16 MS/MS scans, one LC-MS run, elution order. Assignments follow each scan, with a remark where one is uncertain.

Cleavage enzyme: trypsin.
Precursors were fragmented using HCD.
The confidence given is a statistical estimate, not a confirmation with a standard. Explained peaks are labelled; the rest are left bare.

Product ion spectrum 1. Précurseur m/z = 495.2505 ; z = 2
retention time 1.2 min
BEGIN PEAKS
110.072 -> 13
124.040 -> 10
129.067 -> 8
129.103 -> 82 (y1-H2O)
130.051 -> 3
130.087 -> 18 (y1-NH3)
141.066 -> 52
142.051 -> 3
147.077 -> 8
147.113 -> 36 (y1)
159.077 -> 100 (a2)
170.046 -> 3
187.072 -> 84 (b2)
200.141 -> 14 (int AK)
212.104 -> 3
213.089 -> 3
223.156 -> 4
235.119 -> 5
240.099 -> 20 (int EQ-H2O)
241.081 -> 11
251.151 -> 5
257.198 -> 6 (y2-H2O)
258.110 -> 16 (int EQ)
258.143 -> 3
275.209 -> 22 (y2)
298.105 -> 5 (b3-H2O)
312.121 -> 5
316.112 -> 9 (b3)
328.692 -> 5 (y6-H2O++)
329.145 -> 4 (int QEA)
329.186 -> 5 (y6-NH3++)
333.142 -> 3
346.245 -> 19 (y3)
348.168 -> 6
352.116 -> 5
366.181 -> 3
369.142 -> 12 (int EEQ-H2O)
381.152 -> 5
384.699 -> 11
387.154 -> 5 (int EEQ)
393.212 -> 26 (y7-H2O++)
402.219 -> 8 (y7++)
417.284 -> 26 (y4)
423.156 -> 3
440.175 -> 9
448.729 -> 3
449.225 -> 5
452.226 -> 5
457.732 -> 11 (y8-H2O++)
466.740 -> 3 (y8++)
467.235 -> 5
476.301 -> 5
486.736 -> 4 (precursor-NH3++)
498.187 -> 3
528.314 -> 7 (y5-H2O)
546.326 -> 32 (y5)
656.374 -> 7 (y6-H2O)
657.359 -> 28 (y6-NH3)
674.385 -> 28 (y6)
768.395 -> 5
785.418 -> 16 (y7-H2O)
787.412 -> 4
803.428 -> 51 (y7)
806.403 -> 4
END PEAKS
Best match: GEEQEAAKK, firm
Share of listed intensity explained: 76%
Bonds covered: 8 of 8
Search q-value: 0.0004

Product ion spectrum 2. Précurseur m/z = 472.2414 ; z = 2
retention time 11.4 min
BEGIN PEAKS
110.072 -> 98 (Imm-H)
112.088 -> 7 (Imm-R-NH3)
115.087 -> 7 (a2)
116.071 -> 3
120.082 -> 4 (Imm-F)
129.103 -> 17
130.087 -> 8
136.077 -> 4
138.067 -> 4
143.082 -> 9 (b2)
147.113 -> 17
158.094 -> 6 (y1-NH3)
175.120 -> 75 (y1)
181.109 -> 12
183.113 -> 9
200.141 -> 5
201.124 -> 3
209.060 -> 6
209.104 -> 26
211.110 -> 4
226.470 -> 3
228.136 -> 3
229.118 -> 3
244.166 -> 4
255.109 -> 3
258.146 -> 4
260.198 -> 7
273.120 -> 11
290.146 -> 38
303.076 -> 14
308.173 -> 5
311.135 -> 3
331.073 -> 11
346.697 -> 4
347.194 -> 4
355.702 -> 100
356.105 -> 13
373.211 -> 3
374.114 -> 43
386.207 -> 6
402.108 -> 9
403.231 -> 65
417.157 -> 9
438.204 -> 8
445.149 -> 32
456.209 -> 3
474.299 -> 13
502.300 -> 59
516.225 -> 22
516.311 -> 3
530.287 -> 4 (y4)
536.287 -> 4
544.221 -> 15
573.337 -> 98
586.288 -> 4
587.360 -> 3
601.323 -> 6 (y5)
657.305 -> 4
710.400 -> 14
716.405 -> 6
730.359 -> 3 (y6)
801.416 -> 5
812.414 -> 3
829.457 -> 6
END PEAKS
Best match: AAAEAAFHR, good
Share of listed intensity explained: 22%
Bonds covered: 5 of 8
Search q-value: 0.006

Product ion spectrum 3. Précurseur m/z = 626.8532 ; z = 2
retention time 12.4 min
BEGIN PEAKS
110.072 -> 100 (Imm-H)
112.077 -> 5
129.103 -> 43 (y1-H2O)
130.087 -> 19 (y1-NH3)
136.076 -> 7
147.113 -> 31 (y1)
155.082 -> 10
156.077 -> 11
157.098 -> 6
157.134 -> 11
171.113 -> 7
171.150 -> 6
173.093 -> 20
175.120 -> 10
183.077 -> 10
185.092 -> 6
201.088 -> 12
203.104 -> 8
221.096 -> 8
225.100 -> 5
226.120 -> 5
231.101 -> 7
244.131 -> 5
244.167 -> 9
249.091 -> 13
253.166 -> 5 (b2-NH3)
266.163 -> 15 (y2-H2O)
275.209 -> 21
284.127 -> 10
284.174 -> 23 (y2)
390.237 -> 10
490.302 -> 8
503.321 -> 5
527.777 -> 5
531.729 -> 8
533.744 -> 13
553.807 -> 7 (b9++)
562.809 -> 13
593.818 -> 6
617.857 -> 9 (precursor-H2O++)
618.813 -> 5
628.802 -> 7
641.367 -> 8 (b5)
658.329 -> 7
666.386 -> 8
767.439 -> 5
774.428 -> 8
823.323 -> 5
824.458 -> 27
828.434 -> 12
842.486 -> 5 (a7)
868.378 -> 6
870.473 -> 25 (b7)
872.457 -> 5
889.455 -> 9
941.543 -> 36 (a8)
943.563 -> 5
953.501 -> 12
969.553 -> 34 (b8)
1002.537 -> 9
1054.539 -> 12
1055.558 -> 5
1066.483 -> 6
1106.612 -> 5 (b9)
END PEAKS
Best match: LREIETQVHK, good
Share of listed intensity explained: 46%
Bonds covered: 4 of 9
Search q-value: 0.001

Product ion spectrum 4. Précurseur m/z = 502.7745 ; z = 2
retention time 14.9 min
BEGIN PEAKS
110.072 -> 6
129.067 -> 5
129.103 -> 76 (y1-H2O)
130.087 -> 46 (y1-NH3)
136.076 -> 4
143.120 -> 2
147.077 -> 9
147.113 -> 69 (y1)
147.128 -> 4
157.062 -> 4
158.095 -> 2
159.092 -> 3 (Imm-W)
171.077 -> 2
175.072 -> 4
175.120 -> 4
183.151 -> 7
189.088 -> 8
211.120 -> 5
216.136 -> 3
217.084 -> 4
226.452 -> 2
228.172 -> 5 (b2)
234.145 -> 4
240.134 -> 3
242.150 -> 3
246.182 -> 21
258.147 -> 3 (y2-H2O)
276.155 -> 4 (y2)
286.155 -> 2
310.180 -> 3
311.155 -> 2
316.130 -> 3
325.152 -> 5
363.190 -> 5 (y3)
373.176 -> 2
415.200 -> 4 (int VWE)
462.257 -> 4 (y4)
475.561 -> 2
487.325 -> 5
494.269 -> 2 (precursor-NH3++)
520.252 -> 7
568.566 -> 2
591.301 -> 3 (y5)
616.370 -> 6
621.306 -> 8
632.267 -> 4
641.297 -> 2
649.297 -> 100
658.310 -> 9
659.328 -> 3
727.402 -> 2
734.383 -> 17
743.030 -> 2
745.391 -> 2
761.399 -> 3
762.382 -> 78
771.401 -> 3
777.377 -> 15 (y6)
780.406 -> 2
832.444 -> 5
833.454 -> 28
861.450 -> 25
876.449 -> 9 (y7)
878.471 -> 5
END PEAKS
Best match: KVWEVSEK, firm
Share of listed intensity explained: 36%
Bonds covered: 7 of 7
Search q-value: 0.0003

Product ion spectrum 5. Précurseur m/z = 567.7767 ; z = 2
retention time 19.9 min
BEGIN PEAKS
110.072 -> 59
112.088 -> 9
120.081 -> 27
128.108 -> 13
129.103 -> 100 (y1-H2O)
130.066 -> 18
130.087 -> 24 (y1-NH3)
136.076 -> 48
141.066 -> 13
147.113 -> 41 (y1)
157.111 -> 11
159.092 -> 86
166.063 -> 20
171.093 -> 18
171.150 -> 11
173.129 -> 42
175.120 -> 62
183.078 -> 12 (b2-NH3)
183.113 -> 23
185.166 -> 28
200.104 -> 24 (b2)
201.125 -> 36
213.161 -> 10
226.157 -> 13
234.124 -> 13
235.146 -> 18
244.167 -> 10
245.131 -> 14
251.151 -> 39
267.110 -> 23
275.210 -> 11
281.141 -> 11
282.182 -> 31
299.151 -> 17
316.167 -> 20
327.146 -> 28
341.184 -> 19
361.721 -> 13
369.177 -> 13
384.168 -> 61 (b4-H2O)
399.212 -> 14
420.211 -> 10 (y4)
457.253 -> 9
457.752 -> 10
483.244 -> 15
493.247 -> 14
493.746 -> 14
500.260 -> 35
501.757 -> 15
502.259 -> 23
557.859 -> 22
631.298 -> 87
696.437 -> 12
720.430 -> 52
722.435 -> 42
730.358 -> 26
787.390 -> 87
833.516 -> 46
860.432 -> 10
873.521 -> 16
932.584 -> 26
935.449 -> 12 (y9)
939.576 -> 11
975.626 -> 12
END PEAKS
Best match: AQAMEAISEGK, good
Share of listed intensity explained: 17%
Bonds covered: 3 of 10
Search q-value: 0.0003

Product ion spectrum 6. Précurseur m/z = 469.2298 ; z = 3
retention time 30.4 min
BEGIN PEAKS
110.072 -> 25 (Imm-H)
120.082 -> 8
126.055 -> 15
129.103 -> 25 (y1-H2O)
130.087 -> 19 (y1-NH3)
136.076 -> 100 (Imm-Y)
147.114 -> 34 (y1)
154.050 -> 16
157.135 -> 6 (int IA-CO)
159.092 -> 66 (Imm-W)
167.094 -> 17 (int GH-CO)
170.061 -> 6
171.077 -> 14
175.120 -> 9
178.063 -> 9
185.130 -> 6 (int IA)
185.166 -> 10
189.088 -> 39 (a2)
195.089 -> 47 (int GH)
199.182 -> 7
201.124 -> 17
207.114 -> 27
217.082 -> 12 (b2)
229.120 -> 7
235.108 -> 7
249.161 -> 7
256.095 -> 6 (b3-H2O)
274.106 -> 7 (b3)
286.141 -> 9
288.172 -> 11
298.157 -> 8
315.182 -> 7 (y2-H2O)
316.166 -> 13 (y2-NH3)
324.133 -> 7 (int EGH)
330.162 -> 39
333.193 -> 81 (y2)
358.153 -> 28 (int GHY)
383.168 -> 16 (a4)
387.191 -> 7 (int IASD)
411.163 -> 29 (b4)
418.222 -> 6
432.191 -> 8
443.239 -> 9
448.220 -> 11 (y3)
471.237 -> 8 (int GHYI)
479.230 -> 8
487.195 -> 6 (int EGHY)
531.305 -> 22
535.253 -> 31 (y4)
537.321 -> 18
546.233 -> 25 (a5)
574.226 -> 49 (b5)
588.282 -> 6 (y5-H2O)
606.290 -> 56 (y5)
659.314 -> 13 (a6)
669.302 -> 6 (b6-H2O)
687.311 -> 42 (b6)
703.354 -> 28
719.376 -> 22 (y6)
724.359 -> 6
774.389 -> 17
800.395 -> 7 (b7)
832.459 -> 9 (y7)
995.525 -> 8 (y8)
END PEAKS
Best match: SEGHYIIASDWK, firm
Share of listed intensity explained: 72%
Bonds covered: 10 of 11
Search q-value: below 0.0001
Protein's organism: Triticum aestivum

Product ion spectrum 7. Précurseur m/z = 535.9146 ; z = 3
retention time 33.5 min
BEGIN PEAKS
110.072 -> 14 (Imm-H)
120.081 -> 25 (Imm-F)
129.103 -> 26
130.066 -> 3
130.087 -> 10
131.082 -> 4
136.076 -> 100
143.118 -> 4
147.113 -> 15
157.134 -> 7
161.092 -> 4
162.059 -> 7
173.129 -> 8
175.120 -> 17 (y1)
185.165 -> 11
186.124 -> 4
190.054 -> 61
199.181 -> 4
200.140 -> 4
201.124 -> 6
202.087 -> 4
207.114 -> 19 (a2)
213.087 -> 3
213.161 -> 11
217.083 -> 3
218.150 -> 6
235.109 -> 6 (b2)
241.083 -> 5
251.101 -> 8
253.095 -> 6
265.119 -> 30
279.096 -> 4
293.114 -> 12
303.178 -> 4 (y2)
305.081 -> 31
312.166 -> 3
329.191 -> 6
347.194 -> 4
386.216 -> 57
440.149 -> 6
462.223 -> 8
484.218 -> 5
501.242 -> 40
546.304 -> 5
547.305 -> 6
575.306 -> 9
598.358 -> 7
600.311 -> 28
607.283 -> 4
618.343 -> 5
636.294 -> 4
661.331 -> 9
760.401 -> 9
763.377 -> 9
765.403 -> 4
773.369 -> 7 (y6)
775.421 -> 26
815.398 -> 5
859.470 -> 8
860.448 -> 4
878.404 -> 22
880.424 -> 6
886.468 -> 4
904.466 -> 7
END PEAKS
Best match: SFEPDSAVHFGEQR, good
Share of listed intensity explained: 11%
Bonds covered: 4 of 13
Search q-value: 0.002

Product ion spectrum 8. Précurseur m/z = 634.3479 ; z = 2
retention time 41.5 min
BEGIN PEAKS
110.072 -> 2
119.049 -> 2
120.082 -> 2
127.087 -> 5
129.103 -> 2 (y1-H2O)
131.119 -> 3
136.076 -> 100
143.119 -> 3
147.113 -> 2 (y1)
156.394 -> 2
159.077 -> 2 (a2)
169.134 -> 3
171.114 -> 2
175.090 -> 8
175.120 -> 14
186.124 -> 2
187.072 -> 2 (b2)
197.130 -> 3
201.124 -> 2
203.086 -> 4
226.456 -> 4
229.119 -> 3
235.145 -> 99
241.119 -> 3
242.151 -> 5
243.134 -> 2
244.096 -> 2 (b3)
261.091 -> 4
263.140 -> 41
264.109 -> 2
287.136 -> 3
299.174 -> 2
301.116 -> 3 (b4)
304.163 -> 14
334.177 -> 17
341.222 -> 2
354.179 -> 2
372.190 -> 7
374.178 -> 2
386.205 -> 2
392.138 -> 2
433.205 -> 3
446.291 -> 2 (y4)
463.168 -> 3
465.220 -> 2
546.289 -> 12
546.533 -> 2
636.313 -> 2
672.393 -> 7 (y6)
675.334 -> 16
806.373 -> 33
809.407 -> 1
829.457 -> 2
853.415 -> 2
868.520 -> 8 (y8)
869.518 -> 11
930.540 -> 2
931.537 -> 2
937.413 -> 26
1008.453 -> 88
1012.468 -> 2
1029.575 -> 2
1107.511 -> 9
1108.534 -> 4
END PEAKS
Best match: GEGGVPVPESVLK, good
Share of listed intensity explained: 5%
Bonds covered: 7 of 12
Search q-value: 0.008

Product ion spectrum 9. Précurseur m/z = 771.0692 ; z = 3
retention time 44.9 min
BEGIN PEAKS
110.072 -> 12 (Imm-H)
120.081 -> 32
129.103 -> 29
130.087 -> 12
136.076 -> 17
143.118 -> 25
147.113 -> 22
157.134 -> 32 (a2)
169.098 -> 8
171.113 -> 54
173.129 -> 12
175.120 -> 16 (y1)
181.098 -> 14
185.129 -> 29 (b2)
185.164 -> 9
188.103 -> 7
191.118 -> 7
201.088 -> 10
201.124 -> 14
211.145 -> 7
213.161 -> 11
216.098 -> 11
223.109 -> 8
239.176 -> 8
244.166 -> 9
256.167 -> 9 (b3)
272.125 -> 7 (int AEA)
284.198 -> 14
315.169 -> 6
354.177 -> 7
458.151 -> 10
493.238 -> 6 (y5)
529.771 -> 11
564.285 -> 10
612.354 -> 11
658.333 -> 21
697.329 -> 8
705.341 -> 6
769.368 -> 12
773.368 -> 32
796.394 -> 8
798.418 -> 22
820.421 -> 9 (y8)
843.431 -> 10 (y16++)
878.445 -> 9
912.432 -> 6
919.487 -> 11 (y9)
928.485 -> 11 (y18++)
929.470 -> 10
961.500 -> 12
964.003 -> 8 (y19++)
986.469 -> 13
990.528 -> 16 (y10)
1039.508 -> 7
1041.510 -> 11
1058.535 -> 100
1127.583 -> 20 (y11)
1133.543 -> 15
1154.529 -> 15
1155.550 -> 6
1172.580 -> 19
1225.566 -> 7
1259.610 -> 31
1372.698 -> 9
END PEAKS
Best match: ALAEAGLTTENIHAVEVVGSSSR, firm
Share of listed intensity explained: 20%
Bonds covered: 11 of 22
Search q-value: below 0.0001

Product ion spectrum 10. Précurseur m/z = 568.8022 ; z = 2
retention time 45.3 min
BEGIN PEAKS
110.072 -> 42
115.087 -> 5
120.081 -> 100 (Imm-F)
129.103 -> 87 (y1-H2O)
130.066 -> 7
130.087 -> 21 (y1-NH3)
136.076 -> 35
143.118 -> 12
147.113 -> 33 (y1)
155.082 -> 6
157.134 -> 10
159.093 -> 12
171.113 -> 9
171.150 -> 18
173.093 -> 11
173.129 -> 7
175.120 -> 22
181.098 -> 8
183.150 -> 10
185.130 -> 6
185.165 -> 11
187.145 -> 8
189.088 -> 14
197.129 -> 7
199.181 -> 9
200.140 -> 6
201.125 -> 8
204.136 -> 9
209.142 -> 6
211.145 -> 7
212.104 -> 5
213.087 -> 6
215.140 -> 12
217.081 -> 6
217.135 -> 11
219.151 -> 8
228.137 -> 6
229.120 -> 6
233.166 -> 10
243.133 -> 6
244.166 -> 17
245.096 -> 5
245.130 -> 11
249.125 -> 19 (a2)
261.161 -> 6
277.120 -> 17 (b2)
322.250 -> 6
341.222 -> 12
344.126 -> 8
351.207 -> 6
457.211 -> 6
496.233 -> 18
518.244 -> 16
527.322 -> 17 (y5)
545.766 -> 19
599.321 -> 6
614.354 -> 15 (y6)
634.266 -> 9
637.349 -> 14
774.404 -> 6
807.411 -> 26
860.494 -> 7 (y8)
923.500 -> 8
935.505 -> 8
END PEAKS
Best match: FEFVSPPSVK, good
Share of listed intensity explained: 35%
Bonds covered: 4 of 9
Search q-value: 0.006

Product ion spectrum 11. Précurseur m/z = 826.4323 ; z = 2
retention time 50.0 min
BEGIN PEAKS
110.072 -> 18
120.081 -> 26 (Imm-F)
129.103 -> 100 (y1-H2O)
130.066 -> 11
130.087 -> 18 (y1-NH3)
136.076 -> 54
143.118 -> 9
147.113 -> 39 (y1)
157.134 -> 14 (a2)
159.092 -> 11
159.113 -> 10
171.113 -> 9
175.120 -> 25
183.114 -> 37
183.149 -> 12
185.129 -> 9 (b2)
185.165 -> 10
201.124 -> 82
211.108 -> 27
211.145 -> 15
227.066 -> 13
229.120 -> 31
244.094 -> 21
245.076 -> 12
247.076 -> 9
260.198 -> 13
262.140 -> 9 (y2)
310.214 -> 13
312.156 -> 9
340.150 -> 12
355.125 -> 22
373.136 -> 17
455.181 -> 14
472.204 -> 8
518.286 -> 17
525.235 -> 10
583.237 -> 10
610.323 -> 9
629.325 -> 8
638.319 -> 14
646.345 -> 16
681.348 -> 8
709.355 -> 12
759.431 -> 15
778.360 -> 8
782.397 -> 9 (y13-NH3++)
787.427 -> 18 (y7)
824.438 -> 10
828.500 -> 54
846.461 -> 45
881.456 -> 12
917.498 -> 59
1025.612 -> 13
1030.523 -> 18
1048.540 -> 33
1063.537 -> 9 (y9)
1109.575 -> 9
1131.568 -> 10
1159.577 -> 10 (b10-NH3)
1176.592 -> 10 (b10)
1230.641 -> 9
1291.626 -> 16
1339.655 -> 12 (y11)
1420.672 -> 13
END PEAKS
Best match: AIKFEFEPVDTIDK, good
Share of listed intensity explained: 23%
Bonds covered: 7 of 13
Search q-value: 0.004
Another precursor seems to contribute: EVEDQMASLQEELK (2+), giving b2 229.120, y2 260.198, y4 518.286, y5 646.345, y6 759.431, y7 846.461, y8 917.498, y9 1048.540, y11 1291.626, y12 1420.672

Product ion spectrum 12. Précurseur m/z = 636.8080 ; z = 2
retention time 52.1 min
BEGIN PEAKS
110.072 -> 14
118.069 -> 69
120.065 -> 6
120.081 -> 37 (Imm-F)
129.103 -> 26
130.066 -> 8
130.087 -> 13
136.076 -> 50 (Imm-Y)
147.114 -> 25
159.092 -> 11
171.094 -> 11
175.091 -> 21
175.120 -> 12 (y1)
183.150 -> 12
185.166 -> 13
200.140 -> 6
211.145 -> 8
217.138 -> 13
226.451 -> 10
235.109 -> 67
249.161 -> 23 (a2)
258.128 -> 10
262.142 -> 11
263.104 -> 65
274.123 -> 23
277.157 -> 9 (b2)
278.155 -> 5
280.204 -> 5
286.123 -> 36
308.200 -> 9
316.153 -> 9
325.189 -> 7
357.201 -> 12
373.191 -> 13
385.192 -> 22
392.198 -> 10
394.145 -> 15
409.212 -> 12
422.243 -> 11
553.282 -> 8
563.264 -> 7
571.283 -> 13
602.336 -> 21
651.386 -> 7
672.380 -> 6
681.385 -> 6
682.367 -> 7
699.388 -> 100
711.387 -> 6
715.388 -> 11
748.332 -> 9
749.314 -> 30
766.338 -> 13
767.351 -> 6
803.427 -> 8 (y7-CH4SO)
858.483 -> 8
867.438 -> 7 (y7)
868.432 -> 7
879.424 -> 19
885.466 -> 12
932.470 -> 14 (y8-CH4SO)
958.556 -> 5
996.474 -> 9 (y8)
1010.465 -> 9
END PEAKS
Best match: LYEM[Oxidation]FMGPLR, tentative / LYEMFM[Oxidation]GPLR, speculative
The doubt is over which residue is modified.

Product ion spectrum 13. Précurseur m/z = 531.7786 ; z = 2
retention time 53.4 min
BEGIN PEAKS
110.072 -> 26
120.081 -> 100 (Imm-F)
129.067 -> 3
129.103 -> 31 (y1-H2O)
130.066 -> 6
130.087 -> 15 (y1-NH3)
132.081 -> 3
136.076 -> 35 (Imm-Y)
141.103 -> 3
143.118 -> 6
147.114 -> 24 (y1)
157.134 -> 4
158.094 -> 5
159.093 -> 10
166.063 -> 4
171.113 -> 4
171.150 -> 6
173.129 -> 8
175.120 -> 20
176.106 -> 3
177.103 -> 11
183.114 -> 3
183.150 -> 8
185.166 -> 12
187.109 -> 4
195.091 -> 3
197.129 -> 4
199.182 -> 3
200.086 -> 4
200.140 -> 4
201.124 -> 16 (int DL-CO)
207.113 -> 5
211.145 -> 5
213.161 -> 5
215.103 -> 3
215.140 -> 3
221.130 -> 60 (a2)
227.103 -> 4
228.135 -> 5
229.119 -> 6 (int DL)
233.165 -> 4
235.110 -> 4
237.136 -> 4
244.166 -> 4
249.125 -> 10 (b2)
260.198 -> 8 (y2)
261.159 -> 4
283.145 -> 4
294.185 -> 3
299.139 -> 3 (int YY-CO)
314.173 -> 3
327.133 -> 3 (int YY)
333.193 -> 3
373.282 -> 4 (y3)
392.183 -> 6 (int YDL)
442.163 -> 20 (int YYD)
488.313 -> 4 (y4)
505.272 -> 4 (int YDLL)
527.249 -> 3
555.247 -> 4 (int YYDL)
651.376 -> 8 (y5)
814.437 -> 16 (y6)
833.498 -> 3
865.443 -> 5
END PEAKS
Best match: TFYYDLLK, firm
Share of listed intensity explained: 61%
Bonds covered: 6 of 7
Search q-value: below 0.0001

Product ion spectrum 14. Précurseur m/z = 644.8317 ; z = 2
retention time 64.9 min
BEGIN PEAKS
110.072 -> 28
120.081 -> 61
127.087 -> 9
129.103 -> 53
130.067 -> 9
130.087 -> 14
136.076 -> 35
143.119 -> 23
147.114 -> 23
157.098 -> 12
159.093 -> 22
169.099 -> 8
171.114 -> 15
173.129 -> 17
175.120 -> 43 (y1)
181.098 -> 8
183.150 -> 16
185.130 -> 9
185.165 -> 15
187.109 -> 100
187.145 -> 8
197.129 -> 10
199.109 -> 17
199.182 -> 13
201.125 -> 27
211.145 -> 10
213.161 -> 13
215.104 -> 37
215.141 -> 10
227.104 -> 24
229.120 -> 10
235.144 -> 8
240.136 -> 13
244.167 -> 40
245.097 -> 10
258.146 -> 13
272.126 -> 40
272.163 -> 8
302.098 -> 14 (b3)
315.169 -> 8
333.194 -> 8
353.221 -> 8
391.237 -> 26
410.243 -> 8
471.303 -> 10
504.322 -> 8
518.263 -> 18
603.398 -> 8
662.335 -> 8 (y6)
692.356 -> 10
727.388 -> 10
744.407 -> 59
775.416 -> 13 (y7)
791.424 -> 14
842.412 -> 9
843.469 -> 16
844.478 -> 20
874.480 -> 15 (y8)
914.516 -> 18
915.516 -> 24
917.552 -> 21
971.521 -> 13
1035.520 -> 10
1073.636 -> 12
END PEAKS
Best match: DADLVILEGMGR, good
Share of listed intensity explained: 8%
Bonds covered: 5 of 11
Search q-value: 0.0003
Another precursor seems to contribute: DVGVNSIVLFPK (2+), giving y1 147.114, b2 215.104, y2 244.167, b3 272.126, y3 391.237, y4 504.322, y8 917.552, y10 1073.636

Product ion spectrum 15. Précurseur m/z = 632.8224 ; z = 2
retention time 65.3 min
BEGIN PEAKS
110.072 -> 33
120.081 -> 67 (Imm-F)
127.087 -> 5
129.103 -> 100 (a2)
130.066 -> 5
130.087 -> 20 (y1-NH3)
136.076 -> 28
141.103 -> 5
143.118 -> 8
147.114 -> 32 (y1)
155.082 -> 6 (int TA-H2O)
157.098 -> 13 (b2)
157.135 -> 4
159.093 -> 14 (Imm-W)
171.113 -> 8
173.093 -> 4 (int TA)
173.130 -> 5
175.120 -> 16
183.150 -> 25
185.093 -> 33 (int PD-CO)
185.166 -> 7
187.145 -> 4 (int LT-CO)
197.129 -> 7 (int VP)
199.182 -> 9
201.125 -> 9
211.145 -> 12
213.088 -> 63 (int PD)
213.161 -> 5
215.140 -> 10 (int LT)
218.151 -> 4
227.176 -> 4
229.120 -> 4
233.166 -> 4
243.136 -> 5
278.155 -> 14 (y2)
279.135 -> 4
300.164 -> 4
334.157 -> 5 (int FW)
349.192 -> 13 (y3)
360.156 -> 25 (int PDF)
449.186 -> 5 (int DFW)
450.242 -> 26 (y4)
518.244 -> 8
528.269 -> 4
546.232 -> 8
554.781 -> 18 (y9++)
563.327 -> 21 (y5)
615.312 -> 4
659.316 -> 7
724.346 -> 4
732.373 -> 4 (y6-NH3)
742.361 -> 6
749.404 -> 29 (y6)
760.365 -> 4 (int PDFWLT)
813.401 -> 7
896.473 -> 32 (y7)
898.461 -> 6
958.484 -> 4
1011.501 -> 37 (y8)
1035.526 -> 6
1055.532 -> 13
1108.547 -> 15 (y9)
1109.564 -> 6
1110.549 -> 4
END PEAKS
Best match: GVPDFWLTAMK, fair / GVPDFWITAMK, speculative
I/L variants: identical fragment masses.

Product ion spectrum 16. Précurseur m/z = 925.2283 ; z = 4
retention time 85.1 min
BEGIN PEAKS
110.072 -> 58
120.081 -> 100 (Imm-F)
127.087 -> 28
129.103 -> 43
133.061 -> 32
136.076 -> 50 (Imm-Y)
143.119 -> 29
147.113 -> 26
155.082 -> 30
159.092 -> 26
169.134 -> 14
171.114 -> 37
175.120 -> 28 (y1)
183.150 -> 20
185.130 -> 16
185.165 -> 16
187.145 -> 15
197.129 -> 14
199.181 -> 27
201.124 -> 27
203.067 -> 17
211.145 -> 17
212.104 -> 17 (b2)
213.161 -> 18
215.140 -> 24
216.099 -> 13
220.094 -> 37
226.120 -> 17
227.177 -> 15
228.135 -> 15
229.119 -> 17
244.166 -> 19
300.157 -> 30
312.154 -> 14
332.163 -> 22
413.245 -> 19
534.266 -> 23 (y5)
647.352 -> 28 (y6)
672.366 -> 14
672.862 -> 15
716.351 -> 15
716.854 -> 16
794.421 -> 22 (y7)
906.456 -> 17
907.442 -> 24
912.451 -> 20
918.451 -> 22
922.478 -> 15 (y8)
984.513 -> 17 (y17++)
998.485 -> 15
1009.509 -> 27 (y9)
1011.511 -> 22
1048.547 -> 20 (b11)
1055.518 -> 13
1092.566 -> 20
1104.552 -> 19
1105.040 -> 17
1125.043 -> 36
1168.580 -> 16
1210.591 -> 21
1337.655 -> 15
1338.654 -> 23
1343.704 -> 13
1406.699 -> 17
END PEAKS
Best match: NPVGNPLAGIDPEEIVDTRPYTNLLSQFITGNSR, good
Share of listed intensity explained: 23%
Bonds covered: 9 of 33
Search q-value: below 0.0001